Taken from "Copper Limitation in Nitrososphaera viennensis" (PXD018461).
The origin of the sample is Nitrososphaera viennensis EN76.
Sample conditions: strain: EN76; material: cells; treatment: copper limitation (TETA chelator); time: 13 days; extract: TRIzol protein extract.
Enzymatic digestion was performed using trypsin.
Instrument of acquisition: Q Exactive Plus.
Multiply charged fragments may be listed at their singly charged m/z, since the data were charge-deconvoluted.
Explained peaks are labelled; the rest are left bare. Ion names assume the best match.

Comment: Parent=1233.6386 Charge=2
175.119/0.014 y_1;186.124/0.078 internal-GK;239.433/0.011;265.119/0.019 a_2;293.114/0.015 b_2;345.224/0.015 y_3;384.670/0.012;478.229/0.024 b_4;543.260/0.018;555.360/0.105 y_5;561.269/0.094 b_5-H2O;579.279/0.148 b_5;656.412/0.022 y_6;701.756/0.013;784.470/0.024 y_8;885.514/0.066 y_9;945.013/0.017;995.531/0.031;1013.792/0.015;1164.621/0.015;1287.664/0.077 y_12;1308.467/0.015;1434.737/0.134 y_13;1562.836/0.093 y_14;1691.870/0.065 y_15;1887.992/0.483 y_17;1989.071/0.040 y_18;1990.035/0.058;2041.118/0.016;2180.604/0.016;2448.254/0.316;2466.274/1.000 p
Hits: {"EYGKTPVEKFC[Carbamidomethyl]ELTGATPILGR": "99%"}
Chemical formula: C110H176N28O34S
Calculated mass: 2465.2624 Da
Explained intensity: 82%
Bonds covered: 13 of 21
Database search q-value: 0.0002
Species: Nitrososphaera viennensis
Neutral mass: 2465.263 Da